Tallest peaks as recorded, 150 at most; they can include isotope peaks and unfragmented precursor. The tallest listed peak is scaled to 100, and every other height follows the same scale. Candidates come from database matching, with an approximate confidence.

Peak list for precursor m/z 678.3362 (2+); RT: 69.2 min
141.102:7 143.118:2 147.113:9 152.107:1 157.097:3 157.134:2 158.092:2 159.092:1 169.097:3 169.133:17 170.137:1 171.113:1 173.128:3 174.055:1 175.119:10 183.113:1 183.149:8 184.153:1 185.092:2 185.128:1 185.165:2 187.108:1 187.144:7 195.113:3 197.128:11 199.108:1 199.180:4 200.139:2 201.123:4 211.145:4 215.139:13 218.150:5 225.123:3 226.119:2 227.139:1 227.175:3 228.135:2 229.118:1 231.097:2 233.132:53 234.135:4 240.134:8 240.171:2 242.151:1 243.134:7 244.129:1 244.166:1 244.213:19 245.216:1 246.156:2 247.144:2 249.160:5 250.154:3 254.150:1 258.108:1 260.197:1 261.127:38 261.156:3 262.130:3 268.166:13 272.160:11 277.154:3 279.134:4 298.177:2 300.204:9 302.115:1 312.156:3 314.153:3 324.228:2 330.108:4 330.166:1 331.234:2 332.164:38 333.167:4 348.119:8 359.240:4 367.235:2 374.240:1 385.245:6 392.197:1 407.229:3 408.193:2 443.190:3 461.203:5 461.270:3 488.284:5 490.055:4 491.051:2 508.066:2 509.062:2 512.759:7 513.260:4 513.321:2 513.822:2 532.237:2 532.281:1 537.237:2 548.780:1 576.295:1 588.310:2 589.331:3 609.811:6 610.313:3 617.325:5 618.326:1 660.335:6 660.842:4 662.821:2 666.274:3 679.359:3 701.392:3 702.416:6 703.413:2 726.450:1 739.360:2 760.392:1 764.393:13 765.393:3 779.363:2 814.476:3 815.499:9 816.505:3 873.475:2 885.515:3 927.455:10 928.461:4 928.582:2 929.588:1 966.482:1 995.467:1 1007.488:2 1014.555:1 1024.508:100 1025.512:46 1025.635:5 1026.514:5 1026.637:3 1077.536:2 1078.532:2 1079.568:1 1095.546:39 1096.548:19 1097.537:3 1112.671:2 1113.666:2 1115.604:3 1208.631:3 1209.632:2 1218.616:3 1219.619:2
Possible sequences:
- M[+15.9949]IAPYFEELAR (99%)
PTMs: oxidation on M1
Elemental formula: C62H94N14O18S
Precursor mass error: -0.9 ppm
Share of listed intensity explained: 60%
Bonds covered: 10 of 10
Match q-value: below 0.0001
Precursor neutral mass: 1354.658 Da
Order not shown by the fragments: none
What each peak is: 141.102: internal AP-CO, 157.134: internal IA-CO, 158.092: y(1)-NH3, 169.097: internal AP, 175.119: y(1), 185.128: internal IA, 197.128: b(2)-CH4SO, 215.139: internal EL-CO, 225.123: internal EL-H2O, 233.132: a(2), 234.135: a(2) iso1, 243.134: internal EL, 246.156: y(2), 261.127: b(2), 262.130: b(2) iso1, 268.166: b(3)-CH4SO, 314.153: b(3)-H2O, 332.164: b(3), 333.167: b(3) iso1, 359.240: y(3), 408.193: internal PYF, 488.284: y(4), 512.759: y(8)++, 513.260: y(8)++ iso1, 537.237: internal PYFE, 617.325: y(5), 618.326: y(5) iso1, 666.274: internal PYFEE, 764.393: y(6), 765.393: y(6) iso1, 779.363: internal PYFEEL, 927.455: y(7), 928.461: y(7) iso1, 1007.488: y(8)-NH3, 1024.508: y(8), 1025.512: y(8) iso1, 1026.514: y(8) iso2, 1077.536: y(9)-H2O, 1078.532: y(9)-H2O iso1, 1095.546: y(9), 1096.548: y(9) iso1, 1208.631: y(10), 1209.632: y(10) iso1

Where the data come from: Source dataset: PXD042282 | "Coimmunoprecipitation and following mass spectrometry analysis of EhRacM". The sample was taken from Entamoeba histolytica HM-1:IMSS. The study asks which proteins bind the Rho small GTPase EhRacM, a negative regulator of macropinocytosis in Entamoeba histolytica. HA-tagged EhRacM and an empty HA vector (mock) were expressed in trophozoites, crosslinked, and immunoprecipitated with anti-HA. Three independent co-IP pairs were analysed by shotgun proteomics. Recorded for this sample: strain: HM-1:IMSS; material: trophozoites; genotype: HA-EhRacM overexpression; treatment: DSP crosslinking; medium: BIS medium; extract: anti-HA co-immunoprecipitation eluate. Proteins were digested with trypsin. Instrument: Orbitrap Fusion Lumos.